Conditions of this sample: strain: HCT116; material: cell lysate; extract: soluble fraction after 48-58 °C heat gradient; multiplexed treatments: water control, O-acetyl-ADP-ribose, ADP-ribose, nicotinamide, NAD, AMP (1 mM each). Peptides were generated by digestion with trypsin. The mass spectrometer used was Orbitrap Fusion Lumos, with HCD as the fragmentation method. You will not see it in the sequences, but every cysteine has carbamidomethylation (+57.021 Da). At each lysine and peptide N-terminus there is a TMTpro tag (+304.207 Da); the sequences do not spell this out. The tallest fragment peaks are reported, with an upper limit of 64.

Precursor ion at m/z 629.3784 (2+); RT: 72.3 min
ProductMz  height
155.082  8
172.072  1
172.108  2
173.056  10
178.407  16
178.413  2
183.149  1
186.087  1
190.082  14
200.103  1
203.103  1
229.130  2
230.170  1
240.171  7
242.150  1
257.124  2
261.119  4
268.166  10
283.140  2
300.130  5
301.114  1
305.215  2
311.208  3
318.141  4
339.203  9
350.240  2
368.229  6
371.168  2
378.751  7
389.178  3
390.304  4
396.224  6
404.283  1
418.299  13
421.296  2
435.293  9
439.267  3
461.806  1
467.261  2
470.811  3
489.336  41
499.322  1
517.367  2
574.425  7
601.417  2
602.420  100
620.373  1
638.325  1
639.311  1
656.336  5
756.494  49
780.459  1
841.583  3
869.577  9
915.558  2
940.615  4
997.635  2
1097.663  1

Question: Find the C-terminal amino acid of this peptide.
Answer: Asparagine, written N.

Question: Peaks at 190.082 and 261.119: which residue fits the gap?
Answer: The residue mass of alanine (A) is 71.037, which matches the gap of 71.037.

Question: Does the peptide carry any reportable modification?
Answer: No, there is none to report.

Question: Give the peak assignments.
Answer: 190.082 = y2; 261.119 = y3; 318.141 = y4; 389.178 = y5; 656.336 = y8; 418.299 = b1; 489.336 = b2; 602.420 = b3; 756.494 = b5; 869.577 = b6; 940.615 = b7; 997.635 = b8; 172.072 = y2-H2O; 173.056 = y2-NH3; 300.130 = y4-H2O; 301.114 = y4-NH3; 639.311 = y8-NH3; 390.304 = a1; 574.425 = a3; 841.583 = a6; 620.373 = precursor-H2O^2; 155.082 = internal PG; 186.087 = internal GAG; 200.103 = internal AGA; 242.150 = internal GLA; 257.124 = internal AGAG; 268.166 = internal IPG; 339.203 = internal AIPG; 396.224 = internal PGLAG; 467.261 = internal PGLAGA; 305.215 = cleaved tag

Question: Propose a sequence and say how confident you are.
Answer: IAIPGLAGAGN - confident, 99%

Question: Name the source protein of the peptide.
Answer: Polypyrimidine tract-binding protein 1 (PTBP1, P26599), residues 352 to 362.